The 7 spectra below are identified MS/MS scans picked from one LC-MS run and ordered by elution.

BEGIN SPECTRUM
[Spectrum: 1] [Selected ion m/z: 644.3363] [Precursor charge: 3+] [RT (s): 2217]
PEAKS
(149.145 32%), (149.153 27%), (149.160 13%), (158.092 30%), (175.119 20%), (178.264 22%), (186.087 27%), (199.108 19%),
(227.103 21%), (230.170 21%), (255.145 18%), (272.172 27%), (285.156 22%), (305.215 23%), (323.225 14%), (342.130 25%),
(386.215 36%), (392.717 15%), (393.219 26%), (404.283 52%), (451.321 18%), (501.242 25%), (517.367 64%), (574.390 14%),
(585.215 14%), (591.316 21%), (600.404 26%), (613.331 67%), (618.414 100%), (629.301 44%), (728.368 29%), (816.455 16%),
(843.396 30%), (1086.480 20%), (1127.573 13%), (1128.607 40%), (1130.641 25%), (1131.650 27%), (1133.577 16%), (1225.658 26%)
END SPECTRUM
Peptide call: (tmtpro)-VLTPEDQDVQDNPR at M+1
Estimated confidence: confident
Interpreted peaks: 175.119 = y1, 272.172 = y2, 386.215 = y3, 501.242 = y4, 629.301 = y5, 728.368 = y6, 843.396 = y7, 1086.480 = y9, 404.283 = b1, 517.367 = b2, 618.414 = b3, 158.092 = y1-17, 255.145 = y2-17, 600.404 = b3-18, 199.108 = int. TP, 227.103 = int. PE, 342.130 = int. PED, 585.215 = int. PEDQD, 305.215 = whole tag

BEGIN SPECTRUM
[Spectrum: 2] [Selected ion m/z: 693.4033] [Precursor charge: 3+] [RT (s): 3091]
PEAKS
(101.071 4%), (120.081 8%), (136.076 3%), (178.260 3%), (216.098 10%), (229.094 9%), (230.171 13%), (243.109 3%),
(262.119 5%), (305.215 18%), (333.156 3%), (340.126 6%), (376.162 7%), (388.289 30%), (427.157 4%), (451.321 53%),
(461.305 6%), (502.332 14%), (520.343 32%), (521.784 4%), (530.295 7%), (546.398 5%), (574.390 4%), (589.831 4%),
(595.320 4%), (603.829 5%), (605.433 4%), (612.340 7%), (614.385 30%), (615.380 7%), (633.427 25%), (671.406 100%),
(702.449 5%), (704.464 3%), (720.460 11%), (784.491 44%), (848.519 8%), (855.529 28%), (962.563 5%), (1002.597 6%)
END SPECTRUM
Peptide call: SK(tmtpro)LSQNNFALGYK(tmtpro)
Estimated confidence: confident
Interpreted peaks: 451.321 = y1, 614.385 = y2, 671.406 = y3, 784.491 = y4, 855.529 = y5, 1002.597 = y6, 520.343 = b2, 633.427 = b3, 720.460 = b4, 848.519 = b5, 962.563 = b6, 612.340 = b8^2, 502.332 = b2-18, 702.449 = b4-18, 530.295 = b7-17^2, 603.829 = b8-17^2, 605.433 = a3, 216.098 = int. SQ, 229.094 = int. NN, 243.109 = int. QN, 262.119 = int. NF, 333.156 = int. NFA, 376.162 = int. NNF, 546.398 = int. K(tmtpro)L, 101.071 = immonium Q, 120.081 = immonium F, 136.076 = immonium Y, 305.215 = whole tag

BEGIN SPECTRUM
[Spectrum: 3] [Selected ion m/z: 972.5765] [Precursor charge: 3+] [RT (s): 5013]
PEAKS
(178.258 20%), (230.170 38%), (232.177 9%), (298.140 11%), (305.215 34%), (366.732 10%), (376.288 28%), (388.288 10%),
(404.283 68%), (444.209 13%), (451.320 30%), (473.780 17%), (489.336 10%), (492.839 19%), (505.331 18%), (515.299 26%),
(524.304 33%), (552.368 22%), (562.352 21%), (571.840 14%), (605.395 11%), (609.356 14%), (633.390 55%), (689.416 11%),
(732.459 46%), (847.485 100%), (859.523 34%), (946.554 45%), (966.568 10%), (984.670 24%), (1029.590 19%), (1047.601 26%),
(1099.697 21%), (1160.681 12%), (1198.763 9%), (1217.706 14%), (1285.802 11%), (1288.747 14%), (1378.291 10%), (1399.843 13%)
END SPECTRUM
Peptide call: (tmtpro)-VTGAVDVTLGAVQNSVDK(tmtpro)TK(tmtpro) at M+1
Estimated confidence: confident
Interpreted peaks: 451.320 = y1, 552.368 = y2, 984.670 = y3, 492.839 = y3^2, 1099.697 = y4, 1198.763 = y5, 1285.802 = y6, 1399.843 = y7, 404.283 = b1, 505.331 = b2, 562.352 = b3, 633.390 = b4, 732.459 = b5, 847.485 = b6, 946.554 = b7, 1047.601 = b8, 1160.681 = b9, 1217.706 = b10, 1288.747 = b11, 1029.590 = b8-18, 376.288 = a1, 605.395 = a4, 966.568 = precursor-17^3, 305.215 = whole tag

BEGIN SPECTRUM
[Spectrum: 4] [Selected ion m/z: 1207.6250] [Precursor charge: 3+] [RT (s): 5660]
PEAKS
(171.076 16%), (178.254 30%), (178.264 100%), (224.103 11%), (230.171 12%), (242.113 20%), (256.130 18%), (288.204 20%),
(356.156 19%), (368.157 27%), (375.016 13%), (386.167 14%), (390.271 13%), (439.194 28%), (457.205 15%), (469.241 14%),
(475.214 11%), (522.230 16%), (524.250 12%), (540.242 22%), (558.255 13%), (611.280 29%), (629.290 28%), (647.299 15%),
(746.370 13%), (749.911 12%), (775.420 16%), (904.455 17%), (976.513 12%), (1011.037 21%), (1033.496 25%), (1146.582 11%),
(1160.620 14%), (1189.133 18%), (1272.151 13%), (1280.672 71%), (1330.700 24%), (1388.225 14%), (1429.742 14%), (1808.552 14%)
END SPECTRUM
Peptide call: SGASTATAVTDVPSGNLAGAGEAGK(tmtpro)LEEVMQELR
Estimated confidence: probable
Interpreted peaks: 288.204 = y2, 775.420 = y6, 904.455 = y7, 1033.496 = y8, 1146.582 = y9, 1011.037 = y16^2, 1280.672 = y22^2, 475.214 = b6, 647.299 = b8, 746.370 = b9, 1272.151 = y22-17^2, 1429.742 = y25-17^2, 386.167 = b5-18, 457.205 = b6-18, 558.255 = b7-18, 629.290 = b8-18, 224.103 = int. PSG-18, 242.113 = int. PSG, 356.156 = int. PSGN, 469.241 = int. PSGNL

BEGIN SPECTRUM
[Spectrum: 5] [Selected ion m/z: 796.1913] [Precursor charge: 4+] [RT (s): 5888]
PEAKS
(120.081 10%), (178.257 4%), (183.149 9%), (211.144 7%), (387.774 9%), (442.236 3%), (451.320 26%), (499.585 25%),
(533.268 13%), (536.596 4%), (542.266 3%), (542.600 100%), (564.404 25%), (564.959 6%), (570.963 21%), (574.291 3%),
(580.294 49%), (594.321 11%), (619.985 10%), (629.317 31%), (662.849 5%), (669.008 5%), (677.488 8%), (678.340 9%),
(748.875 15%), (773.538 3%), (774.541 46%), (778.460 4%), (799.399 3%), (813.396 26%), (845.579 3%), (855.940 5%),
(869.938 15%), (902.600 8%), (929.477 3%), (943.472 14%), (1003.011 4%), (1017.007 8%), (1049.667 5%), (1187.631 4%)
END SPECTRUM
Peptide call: (tmtpro)-RPQTVEGDHGDEIFFVFGAPLLK(tmtpro) at M+1
Estimated confidence: confident
Interpreted peaks: 451.320 = y1, 564.404 = y2, 677.488 = y3, 774.541 = y4, 387.774 = y4^2, 845.579 = y5, 902.600 = y6, 1049.667 = y7, 1187.631 = b8, 594.321 = b8^2, 662.849 = b9^2, 442.236 = b9^3, 748.875 = b11^2, 499.585 = b11^3, 813.396 = b12^2, 542.600 = b12^3, 869.938 = b13^2, 580.294 = b13^3, 943.472 = b14^2, 629.317 = b14^3, 1017.007 = b15^2, 678.340 = b15^3, 183.149 = int. PL-28, 211.144 = int. PL, 120.081 = immonium F

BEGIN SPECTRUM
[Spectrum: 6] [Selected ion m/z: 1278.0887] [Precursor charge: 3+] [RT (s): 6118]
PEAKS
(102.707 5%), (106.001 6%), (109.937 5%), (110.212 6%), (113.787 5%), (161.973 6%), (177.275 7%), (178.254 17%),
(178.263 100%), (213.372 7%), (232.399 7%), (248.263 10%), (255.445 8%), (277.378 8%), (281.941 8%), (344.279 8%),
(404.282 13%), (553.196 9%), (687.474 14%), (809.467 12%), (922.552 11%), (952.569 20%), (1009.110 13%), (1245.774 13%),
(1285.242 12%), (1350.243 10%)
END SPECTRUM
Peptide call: (tmtpro)-VLVAQHDAYK(tmtpro)GLLPEELTPLILETQK(tmtpro) at M+1
Estimated confidence: probable
Interpreted peaks: 809.467 = y4, 922.552 = y5, 1245.774 = y8, 404.282 = b1, 687.474 = b4, 952.569 = b12^2, 1009.110 = b13^2, 1285.242 = b18-17^2

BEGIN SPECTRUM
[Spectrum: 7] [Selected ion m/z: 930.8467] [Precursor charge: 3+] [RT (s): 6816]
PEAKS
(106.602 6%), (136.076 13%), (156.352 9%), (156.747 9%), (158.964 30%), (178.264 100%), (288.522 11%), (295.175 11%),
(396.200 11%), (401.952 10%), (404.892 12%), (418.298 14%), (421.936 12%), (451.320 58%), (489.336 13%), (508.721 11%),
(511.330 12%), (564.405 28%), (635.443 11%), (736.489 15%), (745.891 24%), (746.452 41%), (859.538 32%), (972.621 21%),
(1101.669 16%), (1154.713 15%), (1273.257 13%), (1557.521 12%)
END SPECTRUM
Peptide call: (tmtpro)-LAWALIEDNC(cam)EALSYTAIK(tmtpro) at M+1
Estimated confidence: confident
Interpreted peaks: 451.320 = y1, 564.405 = y2, 635.443 = y3, 736.489 = y4, 418.298 = b1, 489.336 = b2, 746.452 = b4, 859.538 = b5, 972.621 = b6, 1101.669 = b7, 136.076 = immonium Y

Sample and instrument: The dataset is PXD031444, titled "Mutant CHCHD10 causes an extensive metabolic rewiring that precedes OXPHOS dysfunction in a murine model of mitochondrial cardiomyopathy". Sample from Mus musculus. Conditions of this sample: material: heart. The digesting enzyme was trypsin. For these measurements the instrument was Orbitrap Fusion Lumos and fragmentation was done by HCD.